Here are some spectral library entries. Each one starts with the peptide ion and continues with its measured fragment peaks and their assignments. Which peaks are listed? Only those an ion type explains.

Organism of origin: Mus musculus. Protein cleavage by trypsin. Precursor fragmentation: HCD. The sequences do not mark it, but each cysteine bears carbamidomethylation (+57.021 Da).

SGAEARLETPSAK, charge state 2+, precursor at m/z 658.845
129.102 100 y1-H2O
130.086 51 y1-NH3
145.061 13 b2
147.113 53 y1
167.082 8 PS-H2O internal
185.092 6 PS internal
200.139 19 y2-H2O
216.098 11 b3
218.150 24 y2
238.119 7 PSA-H2O internal
256.129 5 PSA internal
305.182 9 y3
402.235 23 y4
486.777 5 y9^2
503.282 7 y5
572.278 10 b6
649.838 7 prec-H2O^2
786.408 9 a8
814.406 35 b8
887.457 16 a9
897.441 15 b9-H2O
915.453 34 b9
972.542 5 y9
1071.542 10 a11
1081.526 9 b11-H2O
1099.539 12 b11
1142.579 16 a12
1170.579 11 b12
Estimated probability: 99%